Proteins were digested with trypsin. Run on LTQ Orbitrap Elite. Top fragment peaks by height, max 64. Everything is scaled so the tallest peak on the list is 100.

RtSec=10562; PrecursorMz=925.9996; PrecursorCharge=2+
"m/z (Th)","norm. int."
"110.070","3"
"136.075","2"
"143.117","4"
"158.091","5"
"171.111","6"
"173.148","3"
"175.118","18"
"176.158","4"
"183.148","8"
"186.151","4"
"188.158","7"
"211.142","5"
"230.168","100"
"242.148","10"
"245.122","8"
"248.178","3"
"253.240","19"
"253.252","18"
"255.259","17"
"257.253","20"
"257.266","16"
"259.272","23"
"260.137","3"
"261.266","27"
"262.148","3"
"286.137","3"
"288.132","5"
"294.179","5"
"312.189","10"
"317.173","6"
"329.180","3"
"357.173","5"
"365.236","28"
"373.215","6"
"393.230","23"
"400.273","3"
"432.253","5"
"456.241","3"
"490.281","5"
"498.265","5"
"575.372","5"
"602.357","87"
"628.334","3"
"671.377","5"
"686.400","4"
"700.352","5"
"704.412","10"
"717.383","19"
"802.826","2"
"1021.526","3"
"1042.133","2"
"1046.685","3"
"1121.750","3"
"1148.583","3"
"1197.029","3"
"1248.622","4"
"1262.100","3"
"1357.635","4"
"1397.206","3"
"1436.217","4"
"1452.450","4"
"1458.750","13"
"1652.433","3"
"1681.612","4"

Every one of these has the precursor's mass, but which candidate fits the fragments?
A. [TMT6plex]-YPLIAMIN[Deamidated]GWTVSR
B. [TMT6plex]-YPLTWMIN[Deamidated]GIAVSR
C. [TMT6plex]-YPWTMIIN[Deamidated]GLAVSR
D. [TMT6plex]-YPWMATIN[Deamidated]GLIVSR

B, namely [TMT6plex]-YPLTWMIN[Deamidated]GIAVSR. How many b and y ions match? 6 for A, 11 for B, 9 for C and 5 for D.

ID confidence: 99%
Peak annotations:
immonium Y 136.075
y1-NH3 158.091
y1 175.118
intact tag 230.168
int(GIA) 242.148
y2-NH3 245.122
y2 262.148
int(IN[Deamidated]G) 286.137
int(PLT-H2O) 294.179
int(PLT) 312.189
int(N[Deamidated]GIA) 357.173
a1 365.236
b1 393.230
y4 432.253
b2 490.281
int(PLTW) 498.265
a3 575.372
y6 602.357
b4-H2O 686.400
y7-NH3 700.352
b4 704.412
y7 717.383
b6 1021.526
y11 1248.622
y13 1458.750